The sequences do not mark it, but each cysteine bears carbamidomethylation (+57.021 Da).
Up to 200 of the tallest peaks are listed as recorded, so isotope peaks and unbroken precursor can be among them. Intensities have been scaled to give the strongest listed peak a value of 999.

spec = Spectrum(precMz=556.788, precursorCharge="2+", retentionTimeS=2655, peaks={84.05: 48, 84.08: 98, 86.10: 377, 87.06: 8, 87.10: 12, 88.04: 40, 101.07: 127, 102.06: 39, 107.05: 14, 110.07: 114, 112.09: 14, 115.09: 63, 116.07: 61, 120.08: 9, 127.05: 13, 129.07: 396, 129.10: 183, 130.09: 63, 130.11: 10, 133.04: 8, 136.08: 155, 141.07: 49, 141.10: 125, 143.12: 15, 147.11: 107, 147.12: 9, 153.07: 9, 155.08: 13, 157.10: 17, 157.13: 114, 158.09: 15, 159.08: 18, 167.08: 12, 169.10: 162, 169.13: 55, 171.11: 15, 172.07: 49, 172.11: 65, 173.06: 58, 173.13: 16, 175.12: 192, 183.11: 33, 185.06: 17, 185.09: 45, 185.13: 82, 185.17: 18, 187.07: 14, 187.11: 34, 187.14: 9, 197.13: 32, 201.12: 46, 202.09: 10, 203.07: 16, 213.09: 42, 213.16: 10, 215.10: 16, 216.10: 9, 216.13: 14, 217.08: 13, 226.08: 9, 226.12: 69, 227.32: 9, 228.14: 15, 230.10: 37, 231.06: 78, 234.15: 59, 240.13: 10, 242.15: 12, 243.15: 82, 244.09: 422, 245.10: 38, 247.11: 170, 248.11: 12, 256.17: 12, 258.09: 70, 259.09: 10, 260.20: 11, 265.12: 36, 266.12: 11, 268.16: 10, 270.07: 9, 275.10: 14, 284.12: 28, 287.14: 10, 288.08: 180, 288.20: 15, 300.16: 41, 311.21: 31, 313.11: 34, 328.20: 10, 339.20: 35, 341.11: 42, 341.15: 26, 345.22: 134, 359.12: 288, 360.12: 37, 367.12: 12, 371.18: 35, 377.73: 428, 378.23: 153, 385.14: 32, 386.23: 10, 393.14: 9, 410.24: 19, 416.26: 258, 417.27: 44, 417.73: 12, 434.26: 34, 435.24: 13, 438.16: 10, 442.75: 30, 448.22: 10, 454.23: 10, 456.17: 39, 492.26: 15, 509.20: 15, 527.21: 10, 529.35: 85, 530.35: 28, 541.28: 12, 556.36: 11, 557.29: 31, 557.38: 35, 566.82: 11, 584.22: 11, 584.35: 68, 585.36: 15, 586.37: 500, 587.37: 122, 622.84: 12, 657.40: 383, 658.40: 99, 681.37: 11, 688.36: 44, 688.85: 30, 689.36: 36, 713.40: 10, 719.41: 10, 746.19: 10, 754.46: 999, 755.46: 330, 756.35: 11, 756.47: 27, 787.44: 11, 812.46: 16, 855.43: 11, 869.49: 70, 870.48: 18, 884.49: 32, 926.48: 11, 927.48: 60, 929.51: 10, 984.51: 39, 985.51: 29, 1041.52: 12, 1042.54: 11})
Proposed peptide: AGDDPAGLAGIR, probability 99%
Elemental formula: C46H77N15O17; Calculated monoisotopic mass: 1111.5622 Da; Bonds covered: 10 of 11; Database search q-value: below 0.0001; Taxon: Paracoccus denitrificans
Fragment ions: y1 = 175.12; y2 = 288.20; y3 = 345.22; y4 = 416.26; y5 = 529.35; y6 = 586.37; y7 = 657.40; y8 = 754.46; y8^2 = 377.73; y9 = 869.49; y9^2 = 435.24; y10 = 984.51; b2 = 129.07; b3 = 244.09; b4 = 359.12; b5 = 456.17; b6 = 527.21; y1-NH3 = 158.09; y3-NH3 = 328.20; b3-H2O = 226.08; b4-H2O = 341.11; b5-H2O = 438.16; b6-H2O = 509.20; a2 = 101.07; a3 = 216.10; internal PA-CO = 141.10; internal GL-CO = 143.12; internal LA-CO = 157.13; internal PA = 169.10; internal GL = 171.11; internal GD = 173.06; internal DP-CO = 185.09; internal LA = 185.13; internal DD-CO = 203.07; internal DP = 213.09; internal PAG = 226.12; internal DD = 231.06; internal AGL = 242.15; internal DPA = 284.12; internal GDD = 288.08; internal PAGL = 339.20; internal DPAG = 341.15; internal GDDP = 385.14; internal PAGLA = 410.24; immonium L/I = 86.10; immonium D = 88.04; immonium R-NH3 = 112.09; immonium L/I+i = 87.10; b3+i = 245.10; b4+i = 360.12; y8^2+i = 378.23; y4+i = 417.27; y5+i = 530.35; y6+i = 587.37; y7+i = 658.40; y8+i = 755.46; y8+2i = 756.47; y10+i = 985.51

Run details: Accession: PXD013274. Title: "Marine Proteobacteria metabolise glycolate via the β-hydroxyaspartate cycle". Species sampled: Paracoccus denitrificans PD1222. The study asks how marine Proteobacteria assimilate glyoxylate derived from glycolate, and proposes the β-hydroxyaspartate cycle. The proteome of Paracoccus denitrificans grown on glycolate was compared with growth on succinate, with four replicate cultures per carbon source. The sample: strain: PD1222; material: cells; time: mid-exponential phase; extract: SDS lysate, tryptic peptides (SP3). Cleavage enzyme: trypsin. Analysis was carried out on Q Exactive.